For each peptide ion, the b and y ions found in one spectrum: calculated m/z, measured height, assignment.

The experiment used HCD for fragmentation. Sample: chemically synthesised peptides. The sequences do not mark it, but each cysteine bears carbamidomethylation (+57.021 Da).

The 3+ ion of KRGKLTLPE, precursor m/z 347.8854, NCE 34
148.0604: 0.35 "y1"
235.6635: 0.01 "b4++"
245.1132: 1.00 "y2"
285.2033: 0.04 "b2"
292.2056: 0.09 "b5++"
342.2248: 0.05 "b3"
342.7294: 0.25 "b6++"
358.1973: 0.05 "y3"
399.2714: 0.82 "b7++"
447.7978: 0.03 "b8++"
470.3198: 0.12 "b4"
583.4039: 0.35 "b5"
684.4515: 0.15 "b6"
797.5356: 0.02 "b7"

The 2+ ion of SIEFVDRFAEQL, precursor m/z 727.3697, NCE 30
132.1019: 0.08 "y1"
201.1234: 1.00 "b2"
260.1605: 0.31 "y2"
330.1660: 0.44 "b3"
477.2344: 0.18 "b4"
763.4097: 0.15 "y6"
847.4308: 0.28 "b7"
878.4366: 0.55 "y7"
977.5051: 0.47 "y8"
1065.5364: 0.50 "b9"
1124.5735: 0.60 "y9"
1194.5790: 0.68 "b10"
1253.6161: 0.64 "y10"
1322.6376: 0.08 "b11"

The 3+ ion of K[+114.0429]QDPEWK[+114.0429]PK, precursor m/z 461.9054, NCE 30
147.1128: 0.14 "y1"
186.1055: 0.02 "b2++"
243.6190: 0.05 "b3++"
244.1656: 1.00 "y2"
292.1454: 0.03 "b4++"
336.6950: 0.06 "y4++"
356.6667: 0.01 "b5++"
371.2037: 0.22 "b2"
449.7427: 0.31 "y6++"
486.2307: 0.78 "b3"
486.3035: 0.52 "y3"
507.2562: 0.03 "y7++"
570.7753: 0.03 "b7++"
583.2834: 0.19 "b4"
672.3828: 0.73 "y4"
712.3260: 0.30 "b5"
801.4254: 0.15 "y5"
898.4781: 0.15 "y6"
1013.5051: 0.02 "y7"

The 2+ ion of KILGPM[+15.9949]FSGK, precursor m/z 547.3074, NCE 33
147.1128: 0.08 "y1"
204.1343: 0.10 "y2"
242.1863: 0.14 "b2"
291.1663: 0.11 "y3"
341.6651: 0.04 "y6++"
355.2704: 0.11 "b3"
370.1758: 0.01 "y7++"
412.2918: 0.04 "b4"
426.7178: 0.06 "y8++"
438.2347: 0.12 "y4"
656.3800: 0.01 "b6"
682.3229: 0.22 "y6"
739.3444: 0.60 "y7"
803.4484: 0.03 "b7"
852.4284: 1.00 "y8"
890.4804: 0.03 "b8"
947.5019: 0.03 "b9"
965.5125: 0.26 "y9"

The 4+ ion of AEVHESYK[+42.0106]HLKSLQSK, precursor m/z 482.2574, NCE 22
201.0870: 0.15 "b2"
402.2529: 0.01 "y7++"
437.2143: 0.01 "b4"
470.7823: 0.04 "y8++"
497.2718: 0.02 "y12+++"
542.9581: 0.16 "y13+++"
555.8351: 0.03 "y9++"
575.9810: 1.00 "y14+++"
618.9951: 0.37 "y15+++"
637.3668: 0.03 "y10++"
680.8828: 0.04 "y11++"
745.4041: 0.07 "y12++"